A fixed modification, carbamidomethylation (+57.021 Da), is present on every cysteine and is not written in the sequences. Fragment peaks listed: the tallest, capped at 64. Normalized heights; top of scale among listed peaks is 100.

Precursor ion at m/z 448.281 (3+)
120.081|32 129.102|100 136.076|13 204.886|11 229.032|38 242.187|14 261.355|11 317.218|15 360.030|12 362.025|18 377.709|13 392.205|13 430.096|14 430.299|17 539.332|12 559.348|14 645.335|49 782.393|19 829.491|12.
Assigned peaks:
- b2++, 129.102
- y4, 430.299
- y3, 317.218
- b4++, 242.187
- y5, 559.348
Proposed peptide: KKLLEATELKGI
Estimated probability: 90%
Formula: C61H111N15O18
Bond coverage: 5 of 11
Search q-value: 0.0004
Neutral mass: 1341.821 Da

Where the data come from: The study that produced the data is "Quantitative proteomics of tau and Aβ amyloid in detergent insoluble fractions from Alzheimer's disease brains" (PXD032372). The material is from Homo sapiens. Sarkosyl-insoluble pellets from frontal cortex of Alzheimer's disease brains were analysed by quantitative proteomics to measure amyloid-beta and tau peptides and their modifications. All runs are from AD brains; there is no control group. Sample conditions: material: frontal cortex; clinical group: Alzheimer's disease. The peptides come from proteins digested with Lys-N. Note that the data were acquired on Orbitrap Eclipse with HCD fragmentation.